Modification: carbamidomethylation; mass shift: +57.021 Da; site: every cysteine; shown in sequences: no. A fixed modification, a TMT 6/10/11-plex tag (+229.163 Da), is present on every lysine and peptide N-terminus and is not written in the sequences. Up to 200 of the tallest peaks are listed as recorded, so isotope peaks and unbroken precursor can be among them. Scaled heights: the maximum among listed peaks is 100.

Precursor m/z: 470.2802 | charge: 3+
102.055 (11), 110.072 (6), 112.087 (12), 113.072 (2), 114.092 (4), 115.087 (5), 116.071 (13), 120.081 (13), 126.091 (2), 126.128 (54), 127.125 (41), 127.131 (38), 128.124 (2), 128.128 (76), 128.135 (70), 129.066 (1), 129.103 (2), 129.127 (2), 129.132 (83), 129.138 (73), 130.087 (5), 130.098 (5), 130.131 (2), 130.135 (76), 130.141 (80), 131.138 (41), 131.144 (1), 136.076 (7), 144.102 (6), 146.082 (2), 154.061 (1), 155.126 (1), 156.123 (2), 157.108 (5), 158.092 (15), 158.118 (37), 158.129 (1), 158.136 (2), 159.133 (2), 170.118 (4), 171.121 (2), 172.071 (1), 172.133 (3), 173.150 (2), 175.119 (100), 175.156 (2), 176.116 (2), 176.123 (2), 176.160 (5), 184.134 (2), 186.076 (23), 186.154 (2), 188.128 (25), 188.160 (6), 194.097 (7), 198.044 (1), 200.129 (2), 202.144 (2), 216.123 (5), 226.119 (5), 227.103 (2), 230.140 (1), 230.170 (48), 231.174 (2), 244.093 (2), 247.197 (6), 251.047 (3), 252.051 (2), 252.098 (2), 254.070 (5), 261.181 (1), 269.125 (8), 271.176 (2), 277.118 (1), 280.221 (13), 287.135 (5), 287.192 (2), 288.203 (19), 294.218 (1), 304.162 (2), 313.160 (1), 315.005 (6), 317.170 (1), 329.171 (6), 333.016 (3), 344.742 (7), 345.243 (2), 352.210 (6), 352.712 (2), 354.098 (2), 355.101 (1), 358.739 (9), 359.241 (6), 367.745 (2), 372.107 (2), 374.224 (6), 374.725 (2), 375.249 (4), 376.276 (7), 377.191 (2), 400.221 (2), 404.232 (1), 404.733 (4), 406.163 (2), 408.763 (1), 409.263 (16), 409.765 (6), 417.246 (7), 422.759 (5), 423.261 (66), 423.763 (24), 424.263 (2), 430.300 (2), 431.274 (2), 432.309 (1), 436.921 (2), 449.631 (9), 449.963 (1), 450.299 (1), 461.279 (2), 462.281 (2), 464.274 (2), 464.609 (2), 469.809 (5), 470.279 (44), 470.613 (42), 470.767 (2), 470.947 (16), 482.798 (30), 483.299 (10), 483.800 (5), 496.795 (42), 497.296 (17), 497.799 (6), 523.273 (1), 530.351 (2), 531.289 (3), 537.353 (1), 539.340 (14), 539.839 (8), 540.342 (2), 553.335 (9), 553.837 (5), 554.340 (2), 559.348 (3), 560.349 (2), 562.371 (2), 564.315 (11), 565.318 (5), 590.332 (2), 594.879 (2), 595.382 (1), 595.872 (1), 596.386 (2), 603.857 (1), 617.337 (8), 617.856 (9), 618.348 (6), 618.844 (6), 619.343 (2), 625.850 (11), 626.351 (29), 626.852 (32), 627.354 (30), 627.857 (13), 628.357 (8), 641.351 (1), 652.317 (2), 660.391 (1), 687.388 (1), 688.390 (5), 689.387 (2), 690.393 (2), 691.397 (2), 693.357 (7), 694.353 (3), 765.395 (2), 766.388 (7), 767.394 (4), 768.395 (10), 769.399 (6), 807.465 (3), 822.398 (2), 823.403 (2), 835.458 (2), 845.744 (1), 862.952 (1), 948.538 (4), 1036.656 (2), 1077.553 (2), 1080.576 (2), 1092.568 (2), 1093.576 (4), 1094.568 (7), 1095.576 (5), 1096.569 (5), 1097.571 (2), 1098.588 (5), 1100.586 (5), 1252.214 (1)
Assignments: 175.119 = y(1); 129.132 = reporter ion; 130.141 = reporter ion; 130.135 = reporter ion; 128.128 = reporter ion; 129.138 = reporter ion; 128.135 = reporter ion; 423.261 = b(3)^2+; 126.128 = reporter ion; 230.170 = tag ion; 470.279 = precursor^3+; 496.795 = b(4)^2+; 470.613 = precursor^3+ isotope; 131.138 = reporter ion; 127.125 = reporter ion; 127.131 = reporter ion; 423.763 = b(3)^2+ isotope; 497.296 = b(4)^2+ isotope; 470.947 = precursor^3+ 2nd isotope; 158.092 = y(1)-NH3; 120.081 = immonium F; 112.087 = immonium R-NH3; 564.315 = y(4); 102.055 = immonium E; 358.739 = b(2)^2+; 617.856 = b(6)^2+; 553.335 = b(5)^2+; 417.246 = y(3); 693.357 = y(5); 497.799 = b(4)^2+ 2nd isotope; 359.241 = b(2)^2+ isotope; 287.135 = y(2)-NH3; 157.108 = y(1)-H2O; 565.318 = y(4) isotope; 553.837 = b(5)^2+ isotope; 304.162 = y(2); 176.123 = y(1) isotope; 231.174 = tag ion isotope; 554.340 = b(5)^2+ 2nd isotope; 130.131 = reporter ion; 129.127 = reporter ion; 464.609 = precursor-H2O^3+ isotope; 822.398 = y(6); 424.263 = b(3)^2+ 2nd isotope; 400.221 = y(3)-NH3; 406.163 = internal EEF; 464.274 = precursor-H2O^3+; 128.124 = reporter ion; 131.144 = reporter ion; 294.218 = b(1)^2+
Assignment: KEEFIER (confident)
Precursor error: +4.3 ppm
Intensity explained: 62%
Bond coverage: 6 of 6
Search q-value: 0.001
Species: Mus musculus
Observed mass: 1407.819 Da
Order not shown by the fragments: none

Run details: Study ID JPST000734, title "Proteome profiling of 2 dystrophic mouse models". organism=Mus musculus. Proteome profiling of tibialis anterior muscle from wild-type C57BL/6 mice and two dystrophin-deficient Duchenne muscular dystrophy models (mdx and mdx52) at three ages, with three mice per group. Each age was analysed as one TMT10 set containing all three genotypes, then fractionated by peptide isoelectric focusing. Recorded for this sample: strain: C57BL/6 background; material: tibialis anterior muscle; health: mixed: healthy and Duchenne muscular dystrophy models; time: 16 weeks of age; multiplexed genotypes: wild type, mdx, mdx52 (3 mice each); fraction: IEF fraction 69. Digested with trypsin. Instrument: Q Exactive (fragmentation by HCD).